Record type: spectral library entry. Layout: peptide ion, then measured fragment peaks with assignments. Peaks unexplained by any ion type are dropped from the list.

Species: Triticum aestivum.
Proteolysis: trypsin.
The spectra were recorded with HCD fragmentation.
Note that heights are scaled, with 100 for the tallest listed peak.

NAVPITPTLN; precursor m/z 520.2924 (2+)
133.0612(100) "y1+"
158.0929(49) "a2+"
186.0879(84) "b2+"
229.1186(9) "y2-NH3+"
246.1459(27) "y2+"
257.1625(5) "a3+"
267.1457(10) "b3-H2O+"
268.1307(19) "b3-NH3+"
268.1666(8) "int(AVP)"
282.1455(11) "int(TPT-H2O)"
285.1569(71) "b3+"
294.1819(37) "int(PIT-H2O)"
300.1578(6) "int(TPT)"
312.1928(67) "int(PIT)"
411.2628(5) "int(VPIT)"
413.2388(6) "int(ITPT)"
426.2373(7) "y4-H2O+"
427.2180(13) "y4-NH3+"
444.2469(48) "y4+"
510.2959(15) "int(PITPT)"
545.2958(14) "y5+"
623.3784(6) "int(PITPTL)"
755.4325(7) "y7+"
Conf.: 99%

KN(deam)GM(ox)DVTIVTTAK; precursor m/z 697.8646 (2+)
129.1025(100) "y1-H2O+"
130.0867(29) "y1-NH3+"
147.1132(52) "y1+"
200.1400(6) "y2-H2O+"
201.1239(9) "y2-NH3+"
218.1508(21) "y2+"
226.1193(16) "b2-H2O+"
244.1320(15) "b2+"
319.1994(11) "y3+"
420.2457(18) "y4+"
519.3143(9) "y5+"
632.4034(9) "y6+"
665.8665(19) "p-CH4SO++"
688.8550(12) "p-H2O++"
733.4549(12) "y7+"
763.3299(11) "b7+"
876.4149(18) "b8+"
947.5275(9) "y9+"
975.4771(12) "b9+"
1202.6243(18) "y12-CH4SO+"
Conf.: 98%

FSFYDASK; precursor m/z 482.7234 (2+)
120.0810(100) "F immonium"
129.1023(8) "y1-H2O+"
130.0866(4) "y1-NH3+"
136.0760(23) "Y immonium"
147.1133(6) "y1+"
159.0766(2) "int(AS)"
207.1133(15) "a2+"
216.1351(2) "y2-H2O+"
217.0975(2) "b2-H2O+"
234.1454(7) "y2+"
235.1082(8) "b2+"
251.1021(2) "int(YD-CO)"
279.0989(4) "int(YD)"
305.1838(9) "y3+"
350.1357(2) "int(YDA)"
420.2099(5) "y4+"
513.2003(2) "int(SFYD)"
583.2736(9) "y5+"
730.3431(8) "y6+"
817.3754(9) "y7+"
Conf.: 99%